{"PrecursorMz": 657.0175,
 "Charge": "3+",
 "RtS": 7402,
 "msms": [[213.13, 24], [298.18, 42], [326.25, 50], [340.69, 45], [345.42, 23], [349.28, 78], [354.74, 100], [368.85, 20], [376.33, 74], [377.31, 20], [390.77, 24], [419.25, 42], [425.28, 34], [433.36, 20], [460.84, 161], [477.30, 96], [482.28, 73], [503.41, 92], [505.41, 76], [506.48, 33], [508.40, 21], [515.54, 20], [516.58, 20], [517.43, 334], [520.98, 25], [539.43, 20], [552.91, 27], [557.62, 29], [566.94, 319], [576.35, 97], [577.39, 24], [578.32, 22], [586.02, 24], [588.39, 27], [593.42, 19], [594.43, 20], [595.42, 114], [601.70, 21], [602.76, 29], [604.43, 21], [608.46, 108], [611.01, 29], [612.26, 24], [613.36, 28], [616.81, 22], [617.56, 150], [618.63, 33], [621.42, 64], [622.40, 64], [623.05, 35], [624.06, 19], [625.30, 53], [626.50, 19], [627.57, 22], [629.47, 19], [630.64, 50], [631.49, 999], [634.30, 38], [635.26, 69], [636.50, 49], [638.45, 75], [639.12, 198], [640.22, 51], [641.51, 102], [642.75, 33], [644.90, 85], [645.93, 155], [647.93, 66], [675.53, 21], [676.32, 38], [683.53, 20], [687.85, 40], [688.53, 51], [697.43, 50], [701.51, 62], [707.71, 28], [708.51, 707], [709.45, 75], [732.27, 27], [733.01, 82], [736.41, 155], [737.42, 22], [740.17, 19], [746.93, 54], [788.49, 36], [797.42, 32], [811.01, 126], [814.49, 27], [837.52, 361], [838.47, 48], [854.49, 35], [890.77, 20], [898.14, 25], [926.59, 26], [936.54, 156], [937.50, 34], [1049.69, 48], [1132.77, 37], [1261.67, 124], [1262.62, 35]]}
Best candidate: (tmt)-N(deam)HLLPDIVTC(cam)VQSSR
Reliability: almost certain
Other possibilities: none close
PTMs: a TMT 6/10/11-plex tag on the N-terminus, deamidation on N1 and carbamidomethylation on C10 | Molecular formula: C81[13C]4H142N23[15N]O27S | Calculated monoisotopic mass: 1968.0302 Da | Mass error: +0.3 ppm | Share of listed intensity explained: 63% | Bonds covered: 13 of 14 | Taxon: Homo sapiens | Neutral mass: 1968.031 Da | Order taken from the database: P5-D6
Peaks accounted for:
y11(2+)	631.49
b4	708.51
y7	837.52
b7(2+)	517.43
b8(2+)	566.94
b6(2+)	460.84
y8	936.54
y6	736.41
b9(2+)	617.56
b12(2+)	811.01
y11	1261.67
b3	595.42
b9-H2O(2+)	608.46
b4(2+)	354.74
y5	576.35
y4	477.30
y3	349.28
b4 M+1	709.45
b2	482.28
b11(2+)	746.93
b10(2+)	697.43
y7 M+1	838.47
y9	1049.69
y7(2+)	419.25
b8	1132.77
b5-NH3	788.49
y11 M+1	1262.62
b13(2+)	854.49
y8 M+1	937.50
b14(2+)	898.14
b1	345.42
y6 M+1	737.42

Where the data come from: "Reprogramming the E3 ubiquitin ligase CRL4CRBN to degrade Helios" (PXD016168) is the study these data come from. Organism: Homo sapiens. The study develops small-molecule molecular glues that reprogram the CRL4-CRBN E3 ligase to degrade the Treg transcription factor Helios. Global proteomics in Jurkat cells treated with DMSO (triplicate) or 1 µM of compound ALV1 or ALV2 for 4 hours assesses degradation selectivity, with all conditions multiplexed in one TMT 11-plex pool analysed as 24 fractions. Sample conditions: run type: fraction series; strain: Jurkat; material: cells; health: T-cell acute lymphoblastic leukemia cell line; time: 4 hours; tmt channels: vehicle (DMSO) x3, ALV1 1 µM, ALV2 1 µM; fraction: 13. Digested with trypsin. Instrument = Orbitrap Fusion Lumos; fragmentation = CID. Fragment masses are of low resolution, good to about 0.5 m/z.